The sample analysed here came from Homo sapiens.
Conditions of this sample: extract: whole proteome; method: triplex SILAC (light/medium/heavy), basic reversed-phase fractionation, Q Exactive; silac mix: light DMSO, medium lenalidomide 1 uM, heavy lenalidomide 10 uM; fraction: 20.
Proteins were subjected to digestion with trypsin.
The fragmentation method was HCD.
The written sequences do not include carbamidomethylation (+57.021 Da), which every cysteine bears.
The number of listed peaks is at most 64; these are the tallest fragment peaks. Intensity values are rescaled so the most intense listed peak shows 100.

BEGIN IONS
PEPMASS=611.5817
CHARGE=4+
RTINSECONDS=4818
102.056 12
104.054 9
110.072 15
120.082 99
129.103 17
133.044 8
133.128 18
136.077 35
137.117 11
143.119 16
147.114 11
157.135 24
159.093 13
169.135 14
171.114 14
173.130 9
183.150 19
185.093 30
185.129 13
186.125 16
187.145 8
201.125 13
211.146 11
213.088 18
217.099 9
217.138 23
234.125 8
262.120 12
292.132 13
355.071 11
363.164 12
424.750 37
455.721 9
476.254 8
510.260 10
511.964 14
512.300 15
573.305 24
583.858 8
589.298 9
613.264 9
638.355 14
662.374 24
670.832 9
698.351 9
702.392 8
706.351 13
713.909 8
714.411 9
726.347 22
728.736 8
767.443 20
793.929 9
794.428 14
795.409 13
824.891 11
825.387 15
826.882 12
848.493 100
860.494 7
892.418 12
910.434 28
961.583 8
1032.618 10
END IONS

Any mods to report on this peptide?
No.

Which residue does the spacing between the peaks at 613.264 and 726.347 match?
Gap: 113.083 | Match: leucine or isoleucine (L/I) | Residue mass: 113.084

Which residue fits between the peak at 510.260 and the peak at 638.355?
The match is lysine (K): gap 128.095, residue mass 128.095.

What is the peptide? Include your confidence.
DPEDRIPSPLGYAAIPIKFSEK
Chance of being right: 99%
Competing matches: none found

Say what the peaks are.
147.114: y1 | 510.260: y4 | 638.355: y5 | 848.493: y7 | 424.750: y7^2 | 961.583: y8 | 1032.618: y9 | 662.374: y12^2 | 767.443: y14^2 | 511.964: y14^3 | 213.088: b2 | 613.264: b5 | 726.347: b6 | 910.434: b8 | 455.721: b8^2 | 589.298: b11^2 | 670.832: b12^2 | 706.351: b13^2 | 129.103: y1-H2O | 892.418: b8-H2O | 185.093: a2 | 698.351: a6 | 143.119: internal LG-CO | 157.135: internal AI-CO | 171.114: internal LG | 183.150: internal IP-CO | 185.129: internal AI | 211.146: internal IP | 292.132: internal GYA | 573.305: internal PLGYAA | 702.392: internal PIKFSE | 102.056: immonium E | 120.082: immonium F | 136.077: immonium Y | 512.300: y14^3 iso1

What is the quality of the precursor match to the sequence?
Calculated m/z: 611.5771; error: +7.4 ppm.

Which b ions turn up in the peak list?
b2, b5, b6, b8, b11, b12 and b13.

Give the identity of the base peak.
That's y7 at m/z 848.493, in other words the last 7 residues (PIKFSEK), charge 1+.